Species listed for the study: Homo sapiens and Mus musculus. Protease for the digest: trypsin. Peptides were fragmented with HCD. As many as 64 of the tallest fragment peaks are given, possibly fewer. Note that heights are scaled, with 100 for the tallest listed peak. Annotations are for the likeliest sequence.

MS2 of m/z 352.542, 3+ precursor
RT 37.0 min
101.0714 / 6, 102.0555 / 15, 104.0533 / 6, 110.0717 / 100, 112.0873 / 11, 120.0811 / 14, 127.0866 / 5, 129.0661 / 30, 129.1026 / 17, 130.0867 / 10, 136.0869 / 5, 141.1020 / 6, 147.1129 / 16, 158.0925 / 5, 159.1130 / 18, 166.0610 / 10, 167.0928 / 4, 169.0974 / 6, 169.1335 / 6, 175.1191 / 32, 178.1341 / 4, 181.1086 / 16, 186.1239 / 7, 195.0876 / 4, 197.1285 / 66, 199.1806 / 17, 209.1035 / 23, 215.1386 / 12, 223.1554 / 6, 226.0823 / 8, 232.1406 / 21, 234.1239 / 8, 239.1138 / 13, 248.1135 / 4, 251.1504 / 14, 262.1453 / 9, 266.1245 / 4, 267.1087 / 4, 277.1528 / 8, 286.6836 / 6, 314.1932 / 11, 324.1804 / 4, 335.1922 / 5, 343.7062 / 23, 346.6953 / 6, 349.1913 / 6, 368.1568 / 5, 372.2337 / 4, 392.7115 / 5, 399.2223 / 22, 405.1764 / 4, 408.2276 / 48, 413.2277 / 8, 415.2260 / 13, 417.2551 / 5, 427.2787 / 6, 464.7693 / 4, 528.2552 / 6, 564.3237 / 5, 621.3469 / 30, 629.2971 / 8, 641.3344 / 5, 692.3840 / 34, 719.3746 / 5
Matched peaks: {"175.1191": "y1 +R", "232.1406": "y2 +G", "417.2551": "y3 +K(cam)", "564.3237": "y4 +F", "621.3469": "y5 +G", "692.3840": "y6 +A", "346.6953": "y6++", "415.2260": "y7++ +H", "277.1528": "y7+++", "158.0925": "y1-NH3", "199.1806": "a2", "266.1245": "HAG internal", "110.0717": "imm H", "112.0873": "imm R-NH3", "120.0811": "imm F"}
Possible identities:
* LLHAGFK(cam)GR 0.75
Observed mass: 1054.604 Da